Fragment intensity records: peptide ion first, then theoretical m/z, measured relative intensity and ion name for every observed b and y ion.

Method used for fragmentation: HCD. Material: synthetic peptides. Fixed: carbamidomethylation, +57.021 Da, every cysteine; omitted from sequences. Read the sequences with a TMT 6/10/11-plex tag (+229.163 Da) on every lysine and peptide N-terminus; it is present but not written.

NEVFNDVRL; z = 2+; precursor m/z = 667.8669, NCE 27
288.203	2	y2
344.213	2	b1
387.271	100	y3
473.256	4	b2
572.324	4	b3
602.320	8	b8 2+
719.393	2	b4
763.410	1	y6
862.478	2	y7
948.462	50	b6
1047.531	1	b7

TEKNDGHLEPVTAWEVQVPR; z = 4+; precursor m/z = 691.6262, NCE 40
175.119	11	y1
272.172	17	y2
331.218	2	b1
371.240	7	y3
409.263	2	b3 2+
414.228	25	b7 3+
451.922	9	b8 3+
460.260	3	b2
466.284	3	b4 2+
494.937	22	b9 3+
499.299	16	y4
523.798	58	b5 2+
527.288	27	b10 3+
552.308	100	b6 2+
560.310	2	b11 3+
598.367	33	y5
620.838	93	b7 2+
677.380	23	b8 2+
727.410	33	y6
741.901	55	b9 2+
790.428	6	b10 2+
839.962	4	b11 2+
890.486	5	b12 2+
913.489	35	y7
926.004	3	b13 2+
984.526	21	y8
1046.588	8	b5
1083.565	4	b15 2+
1085.574	40	y9
1103.610	4	b6
1184.642	6	y10
1281.695	20	y11

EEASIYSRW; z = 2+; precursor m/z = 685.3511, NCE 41
205.097	13	y1
359.213	26	b1
361.198	7	y2
488.255	25	b2
559.292	30	b3
583.306	14	b8 2+
646.325	100	b4
759.409	40	b5
811.410	9	y6
882.447	11	y7
922.472	16	b6
1009.504	12	b7
1011.489	23	y8

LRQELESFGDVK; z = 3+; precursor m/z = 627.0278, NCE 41
250.181	12	b2 2+
314.211	6	b3 2+
343.254	10	b1
376.276	79	y1
378.732	54	b4 2+
435.274	13	b5 2+
475.344	100	y2
499.355	12	b2
499.795	48	b6 2+
543.311	23	b7 2+
590.371	22	y3
616.845	5	b8 2+
645.356	8	b9 2+
647.393	75	y4
702.870	56	b10 2+
752.404	3	b11 2+
756.457	17	b4
768.915	2	y11 2+
794.461	20	y5
869.541	6	b5
881.493	23	y6
998.583	17	b6
1010.536	9	y7
1085.615	10	b7
1123.620	4	y8
1289.705	2	b9
1404.732	25	b10
1503.800	1	b11

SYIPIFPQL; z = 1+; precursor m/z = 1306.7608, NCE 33
317.202	18	b1
357.213	34	y3
480.266	68	b2
504.282	11	y4
593.350	100	b3
690.402	13	b4
714.419	8	y6
803.486	42	b5
950.555	18	b6

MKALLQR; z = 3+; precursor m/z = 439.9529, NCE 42
175.119	93	y1
303.178	11	y2
359.738	36	b2 2+
361.211	11	b1
395.257	100	b3 2+
416.262	15	y3
451.799	88	b4 2+
479.324	10	y6 2+
508.341	20	b5 2+
529.346	8	y4
600.383	15	y5
718.469	5	b2
789.506	4	b3

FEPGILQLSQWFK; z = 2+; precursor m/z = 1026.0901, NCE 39
376.276	77	y1
377.239	53	b1
506.281	100	b2
523.344	40	y2
603.334	4	b3
660.355	16	b4
709.423	35	y3
773.440	35	b5
837.482	17	y4
886.524	16	b6
924.514	26	y5
1014.582	16	b7
1037.598	12	y6
1127.666	8	b8
1165.657	8	y7
1214.698	3	b9
1278.741	5	y8
1342.757	3	b10
1545.899	7	y11

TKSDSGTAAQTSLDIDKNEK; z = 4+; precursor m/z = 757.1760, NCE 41
331.218	9	b1
344.742	4	b2 2+
376.276	50	y1
388.258	3	b3 2+
445.771	100	b4 2+
488.813	79	y4 2+
505.318	17	y2
517.798	19	b6 2+
546.327	29	y5 2+
568.322	69	b7 2+
602.869	57	y6 2+
603.840	81	b8 2+
619.361	31	y3
639.359	62	b9 2+
660.382	16	y7 2+
703.388	46	b10 2+
716.924	12	y8 2+
753.912	11	b11 2+
760.440	18	y9 2+
797.428	6	b12 2+
810.964	18	y10 2+
874.993	5	y11 2+
890.535	17	b4
910.512	8	y12 2+
911.483	13	b14 2+
976.619	11	y4
996.554	3	y14 2+
1025.539	5	b16 2+
1034.588	6	b6
1068.581	7	y16 2+
1091.646	14	y5
1135.636	9	b7
1204.730	5	y6
1206.673	13	b8
1277.710	13	b9
1319.757	4	y7
1405.769	3	b10
1519.873	3	y9

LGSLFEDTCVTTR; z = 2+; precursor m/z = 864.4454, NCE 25
175.119	18	y1
276.167	4	y2
343.254	36	b1
377.214	6	y3
400.276	13	b2
476.283	3	y4
487.308	15	b3
600.392	20	b4
636.313	4	y5
693.322	3	y12 2+
737.361	100	y6
747.460	13	b5
852.388	17	y7
876.503	19	b6
981.431	10	y8
991.530	90	b7
1092.578	7	b8
1128.499	23	y9
1241.583	11	y10
1252.608	9	b9
1328.615	8	y11
1351.677	12	b10
1385.637	40	y12
1452.724	6	b11
1553.772	6	b12

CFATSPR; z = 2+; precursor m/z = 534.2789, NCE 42
175.119	100	y1
272.172	29	y2
359.204	10	y3
390.201	48	b1
537.269	42	b2
608.306	47	b3
678.357	23	y6
709.354	31	b4
796.386	33	b5

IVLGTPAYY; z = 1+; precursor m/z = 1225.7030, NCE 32
343.254	48	b1
345.145	9	y2
416.182	1	y3
442.323	72	b2
513.234	16	y4
555.407	54	b3
612.428	72	b4
614.282	3	y5
713.476	100	b5
881.566	25	b7
883.456	1	y8
1044.629	25	b8

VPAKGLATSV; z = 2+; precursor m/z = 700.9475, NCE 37
205.118	5	y2
306.166	2	y3
329.239	100	b1
426.291	1	b2
456.308	10	b5 2+
497.328	3	b3
512.850	28	b6 2+
536.832	11	y9 2+
548.368	32	b7 2+
598.892	21	b8 2+
642.408	15	b9 2+
854.586	1	b4
904.567	7	y7
911.608	2	b5
975.604	4	y8
1024.692	1	b6
1072.656	89	y9
1095.729	1	b7